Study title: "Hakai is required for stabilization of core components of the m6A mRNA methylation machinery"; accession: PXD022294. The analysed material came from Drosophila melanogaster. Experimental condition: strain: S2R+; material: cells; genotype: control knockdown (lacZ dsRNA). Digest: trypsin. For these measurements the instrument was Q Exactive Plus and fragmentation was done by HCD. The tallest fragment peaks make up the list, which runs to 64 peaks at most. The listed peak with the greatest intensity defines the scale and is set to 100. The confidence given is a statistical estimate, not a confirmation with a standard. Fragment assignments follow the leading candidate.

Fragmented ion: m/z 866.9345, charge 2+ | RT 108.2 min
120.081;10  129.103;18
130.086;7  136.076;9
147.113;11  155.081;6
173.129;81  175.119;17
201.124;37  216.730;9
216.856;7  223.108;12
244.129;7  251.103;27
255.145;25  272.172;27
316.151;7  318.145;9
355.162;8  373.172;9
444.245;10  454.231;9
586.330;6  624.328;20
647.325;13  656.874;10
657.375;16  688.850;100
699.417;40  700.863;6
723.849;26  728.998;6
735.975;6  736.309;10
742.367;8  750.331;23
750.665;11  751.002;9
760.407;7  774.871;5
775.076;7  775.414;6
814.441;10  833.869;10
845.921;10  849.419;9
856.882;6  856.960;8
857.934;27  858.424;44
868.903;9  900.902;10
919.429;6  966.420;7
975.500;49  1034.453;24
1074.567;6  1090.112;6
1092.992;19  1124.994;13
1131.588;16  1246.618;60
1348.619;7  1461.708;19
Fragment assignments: y1 +R = 175.12, y2 +P = 272.17, y5 +SNL = 586.33, y6 +L = 699.42, y7 +D = 814.44, y10^2 +NYR = 624.33, y11^2 +E = 688.85, y13^2 +GD = 774.87, b8 = 919.43, b9 +D = 1034.45, b12 +LSN = 1348.62, b13 +L = 1461.71, y2-NH3 = 255.15, precursor-H2O^2 = 857.93, precursor-NH3^2 = 858.42, int DLS = 316.15, immonium Y = 136.08
Proposed sequence: IAGDENYRDLSNLPR
Confidence: 99%
Formula: C73H117N23O26
Precursor mass error: +0.3 ppm
Bond coverage: 9 of 14
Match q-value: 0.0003